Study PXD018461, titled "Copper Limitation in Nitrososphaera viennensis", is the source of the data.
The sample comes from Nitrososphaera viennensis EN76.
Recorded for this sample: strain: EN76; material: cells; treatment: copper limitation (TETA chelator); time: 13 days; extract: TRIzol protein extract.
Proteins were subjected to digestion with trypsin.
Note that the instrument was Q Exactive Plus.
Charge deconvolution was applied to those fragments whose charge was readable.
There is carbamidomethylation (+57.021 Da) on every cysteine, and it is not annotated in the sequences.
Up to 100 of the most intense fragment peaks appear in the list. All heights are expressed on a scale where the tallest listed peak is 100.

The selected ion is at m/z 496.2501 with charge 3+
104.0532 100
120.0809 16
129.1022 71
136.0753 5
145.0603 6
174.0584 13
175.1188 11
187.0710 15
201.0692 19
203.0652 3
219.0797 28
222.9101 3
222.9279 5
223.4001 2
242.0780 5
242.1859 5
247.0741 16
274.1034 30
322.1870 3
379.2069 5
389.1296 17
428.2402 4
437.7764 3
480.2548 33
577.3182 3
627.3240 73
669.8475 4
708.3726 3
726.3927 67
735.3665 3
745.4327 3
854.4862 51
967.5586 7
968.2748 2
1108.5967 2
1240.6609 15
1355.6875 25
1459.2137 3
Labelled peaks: 104.0532 [imm(M)] | 120.0809 [imm(F)] | 145.0603 [SG internal] | 175.1188 [y1] | 187.0710 [GE internal] | 203.0652 [DS internal] | 219.0797 [a2] | 242.1859 [IK internal] | 247.0741 [b2] | 274.1034 [SGE internal] | 322.1870 [y2] | 379.2069 [y3] | 389.1296 [DSGE internal] | 480.2548 [y4] | 577.3182 [y10++] | 627.3240 [y5] | 708.3726 [y6-H2O] | 726.3927 [y6] | 854.4862 [y7] | 967.5586 [y8] | 1240.6609 [y11] | 1355.6875 [y12]
Likeliest peptide: MDSGEIKVFTGFR [0.99]
Molecular formula: C66H103N17O20S
Calculated monoisotopic mass: 1485.7286 Da
Intensity explained: 78%
Cleavages seen: 11 of 12
Protein match: Glutamate dehydrogenase (gdhA, A0A060HPJ2)
Location: 47-59
Organism: Nitrososphaera viennensis
Observed mass: 1485.728 Da